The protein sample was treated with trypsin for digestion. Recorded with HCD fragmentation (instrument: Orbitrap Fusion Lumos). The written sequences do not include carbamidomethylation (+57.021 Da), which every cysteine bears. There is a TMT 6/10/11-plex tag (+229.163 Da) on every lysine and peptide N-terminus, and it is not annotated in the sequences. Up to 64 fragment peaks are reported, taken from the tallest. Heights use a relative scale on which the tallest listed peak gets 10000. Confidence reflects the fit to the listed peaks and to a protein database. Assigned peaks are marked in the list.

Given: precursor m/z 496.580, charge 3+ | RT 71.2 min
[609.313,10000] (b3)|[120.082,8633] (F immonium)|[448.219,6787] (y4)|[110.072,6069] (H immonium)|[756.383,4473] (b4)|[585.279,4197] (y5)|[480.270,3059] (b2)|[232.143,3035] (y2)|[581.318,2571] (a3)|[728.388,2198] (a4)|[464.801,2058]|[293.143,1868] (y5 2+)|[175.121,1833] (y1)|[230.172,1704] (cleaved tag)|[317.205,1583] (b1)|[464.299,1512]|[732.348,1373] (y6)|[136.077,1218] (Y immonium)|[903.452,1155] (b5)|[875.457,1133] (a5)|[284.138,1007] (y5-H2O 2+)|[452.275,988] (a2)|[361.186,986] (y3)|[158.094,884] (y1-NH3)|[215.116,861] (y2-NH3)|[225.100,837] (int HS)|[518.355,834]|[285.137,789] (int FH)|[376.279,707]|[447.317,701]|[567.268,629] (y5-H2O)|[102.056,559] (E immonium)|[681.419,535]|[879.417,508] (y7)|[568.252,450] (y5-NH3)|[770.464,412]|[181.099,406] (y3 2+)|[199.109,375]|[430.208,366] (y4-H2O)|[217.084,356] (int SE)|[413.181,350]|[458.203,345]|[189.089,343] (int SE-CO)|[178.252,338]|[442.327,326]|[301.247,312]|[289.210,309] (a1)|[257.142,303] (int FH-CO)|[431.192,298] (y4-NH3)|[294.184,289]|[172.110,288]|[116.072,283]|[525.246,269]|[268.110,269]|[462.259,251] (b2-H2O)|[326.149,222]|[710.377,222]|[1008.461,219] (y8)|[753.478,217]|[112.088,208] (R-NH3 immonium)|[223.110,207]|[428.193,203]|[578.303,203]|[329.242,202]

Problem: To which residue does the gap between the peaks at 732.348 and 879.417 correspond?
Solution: That is a gap of 147.069, so it matches phenylalanine (F) (residue mass 147.068).

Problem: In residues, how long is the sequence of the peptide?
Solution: Residue count: 10.

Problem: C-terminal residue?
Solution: Arginine, written R.

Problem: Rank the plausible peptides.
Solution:
1. SYEFFHSEGR 0.99

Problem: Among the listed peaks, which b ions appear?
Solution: b1, b2, b3, b4 and b5.

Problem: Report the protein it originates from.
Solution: Molybdopterin oxidoreductase (Dhaf_1907, B8FQQ8), residues 651 to 660.